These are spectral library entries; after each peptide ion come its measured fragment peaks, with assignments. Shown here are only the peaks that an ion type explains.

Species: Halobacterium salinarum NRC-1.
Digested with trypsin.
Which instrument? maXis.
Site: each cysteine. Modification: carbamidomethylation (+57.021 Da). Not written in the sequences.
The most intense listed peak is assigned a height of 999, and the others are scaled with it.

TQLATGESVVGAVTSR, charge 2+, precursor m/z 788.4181
202.1180 (22) <a2>, 230.1130 (187) <b2>, 262.1480 (14) <y2>, 274.1030 (24) <int(GES)>, 288.1200 (10) <int(TGE)>,
343.1950 (111) <b3>, 363.1990 (27) <y3>, 373.1690 (12) <int(GESV)>, 396.2300 (21) <b4-18>, 414.2350 (34) <b4>,
462.2630 (49) <y4>, 497.2800 (48) <b5-18>, 515.2790 (19) <b5>, 554.2930 (20) <b6-18>, 573.3000 (21) <y6-17>,
590.3280 (108) <y6>, 664.8580 (15) <y14-18^2+>, 689.3950 (131) <y7>, 701.3450 (21) <b7>, 779.4180 (138) <precursor-18^2+>,
870.4110 (12) <b9-17>, 875.4880 (100) <y9>, 986.5160 (20) <b10>, 987.5180 (31) <y10-17>, 1004.5380 (46) <y10>,
1044.5291 (23) <y11-17>, 1061.5540 (153) <y11>, 1114.5890 (13) <b12>, 1162.6080 (225) <y12>, 1195.6281 (11) <b13-18>,
1213.6390 (28) <b13>, 1233.6350 (176) <y13>, 1329.7170 (38) <y14-17>, 1346.7350 (158) <y14>, 1575.8350 (999) <precursor>
Certainty: 99%